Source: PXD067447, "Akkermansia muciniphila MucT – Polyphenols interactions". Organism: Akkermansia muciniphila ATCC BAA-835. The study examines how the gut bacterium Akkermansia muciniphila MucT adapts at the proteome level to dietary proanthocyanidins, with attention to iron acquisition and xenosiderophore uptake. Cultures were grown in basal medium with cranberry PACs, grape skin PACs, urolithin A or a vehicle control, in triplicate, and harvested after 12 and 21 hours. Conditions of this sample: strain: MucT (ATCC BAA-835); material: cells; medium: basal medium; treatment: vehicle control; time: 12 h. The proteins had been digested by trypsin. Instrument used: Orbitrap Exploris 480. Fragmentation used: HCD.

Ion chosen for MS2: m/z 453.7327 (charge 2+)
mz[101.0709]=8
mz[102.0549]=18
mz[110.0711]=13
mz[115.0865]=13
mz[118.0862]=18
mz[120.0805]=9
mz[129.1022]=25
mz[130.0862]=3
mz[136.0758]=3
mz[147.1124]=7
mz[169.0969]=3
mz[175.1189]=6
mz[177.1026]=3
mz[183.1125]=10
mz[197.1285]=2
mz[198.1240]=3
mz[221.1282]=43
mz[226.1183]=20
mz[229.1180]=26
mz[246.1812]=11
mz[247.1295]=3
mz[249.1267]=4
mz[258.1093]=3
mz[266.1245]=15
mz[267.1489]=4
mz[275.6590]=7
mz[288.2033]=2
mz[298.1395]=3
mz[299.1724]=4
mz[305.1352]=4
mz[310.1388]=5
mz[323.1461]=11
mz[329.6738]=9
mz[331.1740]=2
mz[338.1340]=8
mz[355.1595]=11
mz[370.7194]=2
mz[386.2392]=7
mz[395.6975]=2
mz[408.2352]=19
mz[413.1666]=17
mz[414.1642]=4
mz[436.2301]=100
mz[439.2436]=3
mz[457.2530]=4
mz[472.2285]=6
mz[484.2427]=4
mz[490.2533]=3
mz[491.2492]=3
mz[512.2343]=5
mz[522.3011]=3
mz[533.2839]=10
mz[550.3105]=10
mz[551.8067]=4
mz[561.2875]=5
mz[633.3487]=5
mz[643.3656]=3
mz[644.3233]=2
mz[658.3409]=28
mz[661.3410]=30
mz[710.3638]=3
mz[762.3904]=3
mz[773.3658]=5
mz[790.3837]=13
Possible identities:
  TFPAEDVK (very strong, 99%)
Share of listed intensity explained: 26%; Cleavages seen: 5 of 7; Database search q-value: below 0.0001; Source protein: Pyridoxal phosphate homeostasis protein (Amuc_1763, B2UMM5); Organism: Akkermansia muciniphila; Order not fixed by the main ion series: T1-F2, E5-D6
Fragment matches: {"147.11": "y1 +K", "246.18": "y2 +V", "490.25": "y4 +ED", "561.29": "y5 +A", "658.34": "y6 +P", "329.67": "y6^2", "249.13": "b2 +TF", "129.10": "y1-H2O", "130.09": "y1-NH3", "221.13": "a2", "102.05": "Imm-E", "120.08": "Imm-F"}